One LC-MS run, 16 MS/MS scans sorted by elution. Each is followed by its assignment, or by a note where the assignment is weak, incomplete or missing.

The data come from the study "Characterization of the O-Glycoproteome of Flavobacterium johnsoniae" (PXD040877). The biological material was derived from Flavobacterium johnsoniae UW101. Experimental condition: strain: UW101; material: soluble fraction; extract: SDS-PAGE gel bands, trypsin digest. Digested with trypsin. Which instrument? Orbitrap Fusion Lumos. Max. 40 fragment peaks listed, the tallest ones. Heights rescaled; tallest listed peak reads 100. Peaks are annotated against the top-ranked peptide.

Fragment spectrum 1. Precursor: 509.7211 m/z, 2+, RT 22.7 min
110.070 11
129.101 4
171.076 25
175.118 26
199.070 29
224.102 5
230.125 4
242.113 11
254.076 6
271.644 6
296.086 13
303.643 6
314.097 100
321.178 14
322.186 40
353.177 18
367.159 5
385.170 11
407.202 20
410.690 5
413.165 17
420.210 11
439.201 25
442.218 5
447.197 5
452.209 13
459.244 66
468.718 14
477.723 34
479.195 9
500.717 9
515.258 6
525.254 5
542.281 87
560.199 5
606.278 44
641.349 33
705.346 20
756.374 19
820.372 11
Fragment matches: H immonium (110.07), a2+ (171.08), y1+ (175.12), b2+ (199.07), y4-CH4SO++ (271.64), b3-H2O+ (296.09), y4++ (303.64), b3+ (314.10), y5-CH4SO++ (321.18), y2+ (322.19), y5++ (353.18), a4+ (385.17), y7-CH4SO++ (407.20), y6++ (410.69), b4+ (413.17), y7++ (439.20), y3-NH3+ (442.22), y3+ (459.24), p-CH4SO++ (477.72), p-H2O++ (500.72), y4-CH4SO+ (542.28), b5+ (560.20), y4+ (606.28), y5-CH4SO+ (641.35), y5+ (705.35), y6-CH4SO+ (756.37), y6+ (820.37)
Interpretation: [Delta:H(2)C(2)]-DGDVM[Oxidation]HFR [fairly high]
Intensity explained: 88%
Protein match: Ribosome-binding ATPase YchF (ychF, A5FH20)
Location: 354-361
Measured neutral mass: 1017.428 Da

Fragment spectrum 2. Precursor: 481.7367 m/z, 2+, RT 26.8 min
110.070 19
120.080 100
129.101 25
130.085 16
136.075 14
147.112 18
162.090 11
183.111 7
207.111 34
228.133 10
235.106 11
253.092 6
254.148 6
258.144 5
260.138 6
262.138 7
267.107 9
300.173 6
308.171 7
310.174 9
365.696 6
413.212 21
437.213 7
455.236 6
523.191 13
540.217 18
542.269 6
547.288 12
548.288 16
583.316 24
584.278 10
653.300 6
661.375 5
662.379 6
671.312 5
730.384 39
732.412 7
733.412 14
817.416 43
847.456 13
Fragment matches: H immonium (110.07), F immonium (120.08), y1-H2O+ (129.10), y1-NH3+ (130.09), Y immonium (136.08), y1+ (147.11), a2+ (260.14), y2+ (310.17), b4-NH3+ (523.19), b4+ (540.22), b5+ (653.30)
Interpretation: [Delta:H(2)C(2)]-FNHDIYK [medium]
Measured neutral mass: 961.459 Da

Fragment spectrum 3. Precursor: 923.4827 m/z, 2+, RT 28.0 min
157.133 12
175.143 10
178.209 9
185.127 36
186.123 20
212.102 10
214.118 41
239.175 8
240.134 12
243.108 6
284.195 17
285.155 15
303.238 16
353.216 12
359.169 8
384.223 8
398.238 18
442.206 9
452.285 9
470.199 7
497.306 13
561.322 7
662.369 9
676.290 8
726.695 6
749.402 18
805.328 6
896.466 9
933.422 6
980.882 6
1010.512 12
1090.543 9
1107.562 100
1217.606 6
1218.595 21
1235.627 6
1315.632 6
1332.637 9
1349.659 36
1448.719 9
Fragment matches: a2+ (157.13), y1+ (175.14), b2+ (185.13), int. VN-CO (186.12), int. PN (212.10), int. VN (214.12), int. NQ (243.11), b3+ (284.20), int. AVN (285.16), y2+ (303.24), int. PNF (359.17), int. AVNV (384.22), b4+ (398.24), b5+ (497.31), y4+ (561.32), y5+ (662.37), int. PNFSTE (676.29), y6+ (749.40), y7+ (896.47), y8+ (1010.51), y9-NH3+ (1090.54), y9+ (1107.56), y10-H2O+ (1217.61), y10-NH3+ (1218.60), y10+ (1235.63), y11-NH3+ (1332.64), y11+ (1349.66), y12+ (1448.72)
Interpretation: LAVNVNQPNFSTEEKK[Dimethyl] [fairly high]
Intensity explained: 84%
Protein match: oxoglutarate dehydrogenase (succinyl-transferring) (kgd, A5FKI2)
Location: 174-189
Measured neutral mass: 1844.951 Da

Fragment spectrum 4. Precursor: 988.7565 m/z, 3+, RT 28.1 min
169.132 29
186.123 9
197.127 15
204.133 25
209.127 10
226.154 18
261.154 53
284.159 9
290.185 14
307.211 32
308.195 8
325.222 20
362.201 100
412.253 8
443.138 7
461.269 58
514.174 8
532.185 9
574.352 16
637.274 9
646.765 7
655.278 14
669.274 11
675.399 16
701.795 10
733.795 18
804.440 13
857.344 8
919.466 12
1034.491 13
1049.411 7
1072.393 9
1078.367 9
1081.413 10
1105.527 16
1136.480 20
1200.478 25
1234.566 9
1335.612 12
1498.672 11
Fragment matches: int. PV-CO (169.13), y2-H2O+ (186.12), int. PV (197.13), y2+ (204.13), b2-NH3+ (209.13), b2+ (226.15), y3+ (261.15), int. PVS (284.16), b3-H2O+ (307.21), b3-NH3+ (308.20), b3+ (325.22), y4+ (362.20), b4+ (412.25), y5+ (461.27), y6+ (574.35), b11++ (669.27), y7+ (675.40), b12++ (733.80), y8+ (804.44), b14-NH3++ (857.34), y9+ (919.47), y10+ (1034.49), b18-NH3++ (1072.39), y11+ (1105.53), b10-CH4SO+ (1136.48), b10+ (1200.48), y12+ (1234.57), y13+ (1335.61), y14+ (1498.67)
Interpretation: KPVSFM[Dioxidation]M[Oxidation]SEDHEYTEADDETIVTGGK [fairly high]
Intensity explained: 85%
Protein match: DNA helicase RecQ (Fjoh_0281, A5FNA4)
Location: 506-531
Measured neutral mass: 2963.248 Da

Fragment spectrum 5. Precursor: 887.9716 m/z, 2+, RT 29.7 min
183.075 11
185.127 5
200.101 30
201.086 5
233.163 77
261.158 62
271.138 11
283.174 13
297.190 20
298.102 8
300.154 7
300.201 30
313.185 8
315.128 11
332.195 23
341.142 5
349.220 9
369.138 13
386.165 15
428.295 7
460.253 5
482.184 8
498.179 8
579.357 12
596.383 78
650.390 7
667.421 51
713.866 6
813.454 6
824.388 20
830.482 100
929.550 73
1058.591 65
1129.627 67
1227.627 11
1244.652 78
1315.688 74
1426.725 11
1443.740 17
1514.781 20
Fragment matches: int. AE-H2O (183.08), int. LA (185.13), int. AQ (200.10), int. AE (201.09), a2+ (233.16), b2+ (261.16), int. AQA (271.14), y2-NH3+ (283.17), int. PAK (297.19), int. AEV (300.15), y2+ (300.20), int. LAQ (313.19), int. QAD (315.13), b3+ (332.20), int. AQAD (386.17), y3+ (428.30), b4+ (460.25), y5-NH3+ (579.36), y5+ (596.38), y6-NH3+ (650.39), y6+ (667.42), y13-NH3++ (713.87), y7-NH3+ (813.45), y7+ (830.48), y8+ (929.55), y9+ (1058.59), y10+ (1129.63), y11-NH3+ (1227.63), y11+ (1244.65), y12+ (1315.69), y13-NH3+ (1426.73), y13+ (1443.74), y14+ (1514.78)
Interpretation: FLAQADAEVYAPAKPR[Dimethyl] [fairly high]
Intensity explained: 93%
Protein match: RagB/SusD domain protein (Fjoh_4815, A5FAF6)
Location: 166-181
Measured neutral mass: 1773.929 Da

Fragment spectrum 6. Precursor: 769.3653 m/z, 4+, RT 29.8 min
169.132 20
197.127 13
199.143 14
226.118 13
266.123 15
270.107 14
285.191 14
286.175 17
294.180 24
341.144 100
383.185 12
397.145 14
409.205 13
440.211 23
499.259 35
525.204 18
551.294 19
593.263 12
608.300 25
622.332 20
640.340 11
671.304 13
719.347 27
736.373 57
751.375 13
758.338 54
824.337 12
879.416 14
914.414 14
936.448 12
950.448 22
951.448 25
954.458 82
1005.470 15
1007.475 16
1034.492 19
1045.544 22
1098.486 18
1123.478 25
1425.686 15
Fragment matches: int. PV-CO (169.13), int. PV (197.13), int. HQ (266.12), int. SGDH (397.15), y4+ (499.26), b5+ (551.29), int. PVSGDH (593.26), b6+ (622.33), y6+ (671.30), b7-NH3+ (719.35), b7+ (736.37), y7+ (758.34), y9-H2O+ (936.45), y9+ (954.46), b9+ (1007.48), y18++ (1034.49)
Interpretation: KGAFFANPC[Propionamide]YTQIHPTC[Carbamidomethyl]IPVSGDHQSK [low]
Measured neutral mass: 3073.432 Da

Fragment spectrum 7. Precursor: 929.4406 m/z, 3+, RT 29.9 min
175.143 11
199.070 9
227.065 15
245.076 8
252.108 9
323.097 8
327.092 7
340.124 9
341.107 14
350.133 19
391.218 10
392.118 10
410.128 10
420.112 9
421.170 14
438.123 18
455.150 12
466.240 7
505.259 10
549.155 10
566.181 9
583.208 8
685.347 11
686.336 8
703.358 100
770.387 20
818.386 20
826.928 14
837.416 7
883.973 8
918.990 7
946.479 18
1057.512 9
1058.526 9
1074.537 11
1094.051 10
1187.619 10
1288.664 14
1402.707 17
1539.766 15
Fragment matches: none
Interpretation: unidentified
Measured neutral mass: 2785.300 Da

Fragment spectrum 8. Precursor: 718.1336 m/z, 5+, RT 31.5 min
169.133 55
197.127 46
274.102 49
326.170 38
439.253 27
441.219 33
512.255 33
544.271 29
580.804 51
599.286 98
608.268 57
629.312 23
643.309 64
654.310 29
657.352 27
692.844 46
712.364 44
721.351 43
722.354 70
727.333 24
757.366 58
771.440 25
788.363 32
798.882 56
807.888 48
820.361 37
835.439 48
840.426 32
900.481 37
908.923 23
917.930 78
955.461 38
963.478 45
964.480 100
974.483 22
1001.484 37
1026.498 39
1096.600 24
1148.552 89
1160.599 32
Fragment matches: int. EGS (274.10), y3+ (441.22), y4+ (512.26), y5+ (599.29), b11++ (643.31), y12++ (654.31), b12++ (692.84), y6+ (712.36), b6-NH3+ (727.33), b13++ (757.37), y15-CH4SO++ (788.36), b14-H2O++ (798.88), b14++ (807.89), y15++ (820.36), y7+ (840.43), b16-H2O++ (908.92), b16++ (917.93), y8+ (955.46), b17++ (974.48), b9+ (1001.48), y9+ (1026.50), b10+ (1148.55)
Interpretation: DREITEGSIFHVETYGLNAM[Oxidation]GSHAN[Deamidated]QLSAHER [fairly high]
Intensity explained: 56%
Protein match: Hypothetical lipoprotein (Fjoh_1638, A5FJF5)
Location: 136-167
Measured neutral mass: 3585.632 Da

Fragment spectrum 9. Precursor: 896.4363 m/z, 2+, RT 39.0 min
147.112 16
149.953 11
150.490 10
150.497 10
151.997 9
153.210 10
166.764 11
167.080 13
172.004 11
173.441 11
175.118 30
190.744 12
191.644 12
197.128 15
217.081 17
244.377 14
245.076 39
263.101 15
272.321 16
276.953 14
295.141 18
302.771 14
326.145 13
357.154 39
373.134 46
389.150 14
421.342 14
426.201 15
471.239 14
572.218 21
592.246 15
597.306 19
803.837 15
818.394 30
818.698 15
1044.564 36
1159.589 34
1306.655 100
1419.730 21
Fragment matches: y1+ (175.12), a2+ (217.08), b2+ (245.08), int. FD (263.10), b3+ (373.13), y6+ (818.39), y8+ (1044.56), y9+ (1159.59), y10+ (1306.66), y11+ (1419.73)
Interpretation: DEQIFDLIQE[Methyl]EKDR [low] or DEQIFDLIQEE[Methyl]KDR [low]
Protein match: Serine hydroxymethyltransferase (glyA, A5FEF4)
Location: 4-17
Measured neutral mass: 1790.858 Da

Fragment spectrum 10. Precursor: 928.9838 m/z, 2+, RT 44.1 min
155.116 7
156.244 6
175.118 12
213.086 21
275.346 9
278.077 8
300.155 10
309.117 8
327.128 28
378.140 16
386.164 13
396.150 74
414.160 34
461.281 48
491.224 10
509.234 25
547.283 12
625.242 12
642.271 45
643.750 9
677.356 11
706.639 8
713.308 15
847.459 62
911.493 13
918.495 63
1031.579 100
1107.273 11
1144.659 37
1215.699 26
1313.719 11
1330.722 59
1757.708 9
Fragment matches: y1+ (175.12), b2+ (213.09), int. IDA (300.16), b3-H2O+ (309.12), b3+ (327.13), a4+ (386.16), b4-H2O+ (396.15), b4+ (414.16), y4+ (461.28), b5-H2O+ (509.23), b6-NH3+ (625.24), b6+ (642.27), y6+ (677.36), b7+ (713.31), y8+ (847.46), y9+ (918.50), y10+ (1031.58), y11+ (1144.66), y12+ (1215.70), y13+ (1330.72)
Interpretation: [Delta:H(2)C(2)]-EGNSIDAIIAGLTDAKSR [fairly high]
Intensity explained: 85%
Protein match: Transketolase domain protein (Fjoh_0048, A5FNX7)
Location: 213-230
Measured neutral mass: 1855.953 Da

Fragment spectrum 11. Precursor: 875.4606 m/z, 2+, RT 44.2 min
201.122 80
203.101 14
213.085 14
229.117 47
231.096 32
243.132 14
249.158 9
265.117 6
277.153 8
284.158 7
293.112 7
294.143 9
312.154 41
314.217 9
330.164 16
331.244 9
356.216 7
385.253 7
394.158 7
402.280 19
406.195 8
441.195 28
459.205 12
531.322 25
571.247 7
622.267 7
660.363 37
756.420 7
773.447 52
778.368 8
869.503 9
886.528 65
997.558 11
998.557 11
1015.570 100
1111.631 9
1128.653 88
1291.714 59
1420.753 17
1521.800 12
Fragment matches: a2+ (201.12), int. TE-CO (203.10), int. TE-H2O (213.09), b2+ (229.12), int. TE (231.10), int. LE (243.13), int. YL-CO (249.16), int. EY-CO (265.12), int. YL (277.15), int. EY (293.11), b3-H2O+ (312.15), y2-NH3+ (314.22), b3+ (330.16), y2+ (331.24), int. LEL (356.22), y3-NH3+ (385.25), int. TEY (394.16), y3+ (402.28), int. EYL (406.20), b4-H2O+ (441.20), b4+ (459.21), y4+ (531.32), b5+ (622.27), y5+ (660.36), y6-NH3+ (756.42), y6+ (773.45), y7-NH3+ (869.50), y7+ (886.53), y8-H2O+ (997.56), y8-H2O+ 13C (998.56), y8+ (1015.57), y9-NH3+ (1111.63), y9+ (1128.65), y10+ (1291.71), y11+ (1420.75), y12+ (1521.80)
Interpretation: DLTEYLELLEEAK[Dimethyl]R [medium] or DLTEYLELLEEAKR[Dimethyl] [very low]
Protein match: Threonine--tRNA ligase (thrS, A5FP01)
Location: 225-238
Measured neutral mass: 1748.907 Da

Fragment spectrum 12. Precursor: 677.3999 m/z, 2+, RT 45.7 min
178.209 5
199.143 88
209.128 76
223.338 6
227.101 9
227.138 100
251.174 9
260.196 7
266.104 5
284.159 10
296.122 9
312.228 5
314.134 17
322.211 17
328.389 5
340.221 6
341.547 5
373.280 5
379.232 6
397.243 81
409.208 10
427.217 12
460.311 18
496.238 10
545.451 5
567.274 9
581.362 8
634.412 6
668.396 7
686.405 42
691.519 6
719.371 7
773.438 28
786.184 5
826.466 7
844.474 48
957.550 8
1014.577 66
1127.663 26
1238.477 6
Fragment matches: a2+ (199.14), b2-H2O+ (209.13), int. PE (227.10), b2+ (227.14), y2+ (260.20), int. SPE-H2O (296.12), a3+ (312.23), int. SPE (314.13), b3-H2O+ (322.21), b3+ (340.22), y3+ (373.28), b4-H2O+ (379.23), b4+ (397.24), int. PESI (427.22), y4+ (460.31), b6+ (581.36), b7+ (668.40), y6+ (686.41), y7+ (773.44), y8-H2O+ (826.47), y8+ (844.47), y9+ (957.55), y10+ (1014.58), y11+ (1127.66)
Interpretation: [Delta:H(2)C(2)]-ISIGLASPESILK [fairly high]
Intensity explained: 87%
Protein match: DNA-directed RNA polymerase subunit beta' (rpoC, A5FIJ4)
Location: 20-32
Measured neutral mass: 1352.785 Da

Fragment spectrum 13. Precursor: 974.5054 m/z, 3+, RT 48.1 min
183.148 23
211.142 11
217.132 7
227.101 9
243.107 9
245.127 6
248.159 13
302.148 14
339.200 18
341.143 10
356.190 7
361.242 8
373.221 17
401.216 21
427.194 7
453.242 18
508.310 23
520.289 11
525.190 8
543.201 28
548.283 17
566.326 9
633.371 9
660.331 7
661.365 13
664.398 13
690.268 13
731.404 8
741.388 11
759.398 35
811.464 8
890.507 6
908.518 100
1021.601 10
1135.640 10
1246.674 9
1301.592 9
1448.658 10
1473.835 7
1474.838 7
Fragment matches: int. PI-CO (183.15), int. PI (211.14), int. FP-CO (217.13), int. PE (227.10), int. QN (243.11), int. FP (245.13), y2+ (248.16), int. PFG (302.15), int. PIQ (339.20), int. PEN (341.14), int. IQN (356.19), y3+ (361.24), int. PFGV (401.22), int. PIQN (453.24), y4+ (508.31), int. PENSD (543.20), int. PFGVF (548.28), int. PIQNI (566.33), b5+ (660.33), int. PFGVFL (661.37), y6+ (664.40), int. PENSDF (690.27), a6+ (731.40), b6-H2O+ (741.39), b6+ (759.40), y7+ (811.46), y8-H2O+ (890.51), y8+ (908.52), y9+ (1021.60), y10+ (1135.64), y11-NH3+ (1246.67), b11+ (1301.59), b12+ (1448.66), y13+ (1473.84), y13+ 13C (1474.84)
Interpretation: KSW[Oxidation]LEVPENSDFPIQNIPFGVFLTK [medium]
Measured neutral mass: 2920.494 Da

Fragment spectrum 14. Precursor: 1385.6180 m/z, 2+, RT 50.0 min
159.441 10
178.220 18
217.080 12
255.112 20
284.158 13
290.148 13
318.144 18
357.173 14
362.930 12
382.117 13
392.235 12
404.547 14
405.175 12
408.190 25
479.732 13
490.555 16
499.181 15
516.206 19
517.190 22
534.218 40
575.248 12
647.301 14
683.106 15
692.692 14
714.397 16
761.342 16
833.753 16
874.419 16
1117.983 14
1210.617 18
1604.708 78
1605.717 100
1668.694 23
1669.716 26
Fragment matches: a2+ (290.15), b2+ (318.14), int. ELN (357.17), b3+ (405.18), int. M[Oxidation]YTS (499.18), b4-H2O+ (516.21), b4-NH3+ (517.19), b4+ (534.22), b5+ (647.30), b6+ (761.34), b7+ (874.42), b13+ (1604.71), b13+ 13C (1605.72)
Interpretation: [Acetyl]-QFSELNIEVPEEM[Oxidation]YTSFTGFSTR [low]
Measured neutral mass: 2769.221 Da

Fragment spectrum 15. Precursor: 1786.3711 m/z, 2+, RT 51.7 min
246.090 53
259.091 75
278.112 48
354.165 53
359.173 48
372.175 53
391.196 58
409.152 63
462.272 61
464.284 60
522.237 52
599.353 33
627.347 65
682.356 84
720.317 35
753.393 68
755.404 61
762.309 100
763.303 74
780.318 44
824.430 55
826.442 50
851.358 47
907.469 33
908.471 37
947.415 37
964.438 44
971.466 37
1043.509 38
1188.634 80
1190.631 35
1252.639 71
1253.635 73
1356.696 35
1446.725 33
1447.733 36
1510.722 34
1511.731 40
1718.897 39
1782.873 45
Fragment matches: int. MN (246.09), b2+ (259.09), int. NY (278.11), b3-H2O+ (354.17), int. IMN (359.17), b3+ (372.18), int. NYL (391.20), int. MNY (409.15), y4+ (462.27), int. PLGPV (464.28), int. IMNY (522.24), int. PLGPVY (627.35), y6+ (682.36), y7+ (753.39), b6-H2O+ (762.31), b6+ (780.32), y8+ (824.43), y9-CH4SO+ (907.47), y9-CH4SO+ 13C (908.47), b8-NH3+ (947.42), b8+ (964.44), y9+ (971.47), y12-CH4SO+ (1188.63), y12+ (1252.64), y12+ 13C (1253.64), y18+ (1782.87)
Interpretation: EEIMNYLAPLGPVYQAGTLSGN[Deamidated]PLAM[Oxidation]AAGYAMLK [medium]
Measured neutral mass: 3570.728 Da

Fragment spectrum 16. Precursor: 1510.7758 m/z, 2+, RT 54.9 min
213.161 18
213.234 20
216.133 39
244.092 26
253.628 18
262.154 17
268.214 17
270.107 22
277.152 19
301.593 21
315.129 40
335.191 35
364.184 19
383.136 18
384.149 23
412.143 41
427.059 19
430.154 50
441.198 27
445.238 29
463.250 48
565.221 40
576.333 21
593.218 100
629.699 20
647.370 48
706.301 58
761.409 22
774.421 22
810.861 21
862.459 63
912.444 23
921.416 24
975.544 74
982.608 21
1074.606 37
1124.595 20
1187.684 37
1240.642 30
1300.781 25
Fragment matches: int. VL (213.16), y2-H2O+ (216.13), b3+ (244.09), int. YI (277.15), b4+ (315.13), y3+ (335.19), int. YIS (364.18), b5-H2O+ (412.14), b5+ (430.15), int. PDEV (441.20), y4-H2O+ (445.24), y4+ (463.25), a6+ (565.22), y5+ (576.33), b6+ (593.22), y6+ (647.37), b7+ (706.30), y7+ (761.41), b15++ (810.86), y8+ (862.46), y9+ (975.54), y10+ (1074.61), y11+ (1187.68), y12+ (1300.78)
Interpretation: N[Deamidated]GAADYISKPFNPDEVLLVITNALQTSK at M+1 [fairly high]
Intensity explained: 74%
Protein match: Two component, sigma54 specific, transcriptional regulator, Fis family (Fjoh_0638, A5FM99)
Location: 94-121
Measured neutral mass: 3019.537 Da (M+1 peak)